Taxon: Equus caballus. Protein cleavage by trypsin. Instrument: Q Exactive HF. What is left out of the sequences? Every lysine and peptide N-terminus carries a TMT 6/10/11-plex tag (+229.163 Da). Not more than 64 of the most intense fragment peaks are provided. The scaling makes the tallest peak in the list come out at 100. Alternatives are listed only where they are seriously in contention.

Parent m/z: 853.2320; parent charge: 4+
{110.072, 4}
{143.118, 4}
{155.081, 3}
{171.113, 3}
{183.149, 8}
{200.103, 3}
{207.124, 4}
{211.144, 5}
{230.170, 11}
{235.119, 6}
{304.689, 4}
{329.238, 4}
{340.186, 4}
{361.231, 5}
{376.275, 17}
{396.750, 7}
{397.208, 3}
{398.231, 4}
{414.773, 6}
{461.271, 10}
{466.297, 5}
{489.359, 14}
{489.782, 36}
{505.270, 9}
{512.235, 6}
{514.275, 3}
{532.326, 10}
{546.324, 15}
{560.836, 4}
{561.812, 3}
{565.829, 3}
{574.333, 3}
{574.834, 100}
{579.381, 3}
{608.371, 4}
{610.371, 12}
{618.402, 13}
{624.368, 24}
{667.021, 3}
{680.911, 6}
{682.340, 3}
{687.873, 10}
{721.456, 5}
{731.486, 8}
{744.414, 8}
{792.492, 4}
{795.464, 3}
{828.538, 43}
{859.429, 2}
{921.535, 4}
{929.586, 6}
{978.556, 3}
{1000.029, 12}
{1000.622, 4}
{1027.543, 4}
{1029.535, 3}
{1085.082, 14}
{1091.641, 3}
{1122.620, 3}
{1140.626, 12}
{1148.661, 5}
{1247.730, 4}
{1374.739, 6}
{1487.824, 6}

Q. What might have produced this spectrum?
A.
1. VHITDMTLPHLPGLEDLGIQATPLELK	99%

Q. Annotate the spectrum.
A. imm(H) (110.072), internal-GL-CO (143.118), internal-PG (155.081), internal-GL (171.113), internal-LP-CO (183.149), internal-QA (200.103), internal-PH-CO (207.124), internal-LP (211.144), whole tag (230.170), internal-PH (235.119), b1 (329.238), internal-PLE (340.186), y1 (376.275), internal-PGLE (397.208), b5++ (398.231), y5++ (414.773), b2 (466.297), y2 (489.359), b7-H2O++ (505.270), internal-PGLED (512.235), b7++ (514.275), b8-H2O++ (561.812), b3 (579.381), y3 (618.402), b16+++ (667.021), b10++ (687.873), y4 (731.486), b11++ (744.414), y5 (828.538), y6 (929.586), b16++ (1000.029), y7 (1000.622), b7 (1027.543), b18++ (1085.082), b8-H2O (1122.620), b8 (1140.626), b10 (1374.739), b11 (1487.824)

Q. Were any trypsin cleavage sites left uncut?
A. It has none.

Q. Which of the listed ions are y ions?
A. y1, y2, y3, y4, y5, y6 and y7.

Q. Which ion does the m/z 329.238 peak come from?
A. The peak at m/z 329.238 comes from b1, that is, the first residue (V), charge 1+.

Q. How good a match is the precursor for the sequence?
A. Error -3.1 ppm vs. calculated m/z 853.2347.